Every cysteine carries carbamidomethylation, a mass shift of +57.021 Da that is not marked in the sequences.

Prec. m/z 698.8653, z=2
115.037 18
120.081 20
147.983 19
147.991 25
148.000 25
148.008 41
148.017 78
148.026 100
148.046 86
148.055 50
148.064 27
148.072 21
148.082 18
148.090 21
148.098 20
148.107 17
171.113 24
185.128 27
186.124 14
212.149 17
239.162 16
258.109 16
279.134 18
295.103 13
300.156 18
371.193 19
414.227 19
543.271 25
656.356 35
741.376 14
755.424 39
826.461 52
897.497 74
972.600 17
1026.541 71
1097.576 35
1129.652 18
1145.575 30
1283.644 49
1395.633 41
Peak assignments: [(212.149, "y2"), (414.227, "y4"), (543.271, "y5"), (656.356, "y6"), (755.424, "y7"), (826.461, "y8"), (897.497, "y9"), (1026.541, "y10"), (1097.576, "y11"), (1283.644, "y13"), (171.113, "b2"), (300.156, "b3"), (371.193, "b4"), (741.376, "b8"), (258.109, "GEA internal")]
Peptide: IGEAEAAVIEAMGK(+8), probability 99%
Mods: a heavy SILAC label on K14
Calculated monoisotopic mass: 1395.7159 Da
From protein: Flotillin-2 (FLOT2, Q14254)
Protein's organism: Homo sapiens
Observed mass: 1395.716 Da
Order not fixed by the main ion series: A11-M12, G13-K14

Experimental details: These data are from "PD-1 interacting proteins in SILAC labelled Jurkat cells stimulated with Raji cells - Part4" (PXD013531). Taxonomy: Homo sapiens. Proteolysis: trypsin. The instrument was Orbitrap Fusion Lumos. Where isotope peaks gave a fragment's charge, it was converted to its singly charged m/z.